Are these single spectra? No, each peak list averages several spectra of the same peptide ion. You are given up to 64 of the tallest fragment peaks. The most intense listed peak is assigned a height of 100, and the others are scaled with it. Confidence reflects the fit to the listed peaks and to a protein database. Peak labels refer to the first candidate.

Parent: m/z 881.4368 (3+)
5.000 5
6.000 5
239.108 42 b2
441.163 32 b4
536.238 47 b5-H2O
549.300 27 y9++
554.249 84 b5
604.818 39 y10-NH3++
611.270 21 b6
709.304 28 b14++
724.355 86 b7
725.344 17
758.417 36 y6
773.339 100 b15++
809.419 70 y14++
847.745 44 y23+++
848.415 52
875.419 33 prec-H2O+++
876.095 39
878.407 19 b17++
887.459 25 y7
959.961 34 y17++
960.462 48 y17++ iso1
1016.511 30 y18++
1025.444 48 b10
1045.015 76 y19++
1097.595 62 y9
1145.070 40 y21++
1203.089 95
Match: THDSIGLGEDGPTHQPIEHLVSFR (0.90)
Mods: none
Molecular formula: C115H176N34O38
Explained intensity: 83%
Source protein: Transketolase, chloroplastic (Q7SIC9)
Species: Zea mays

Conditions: organism=Zea mays. The technique used to fragment the peptides was CID.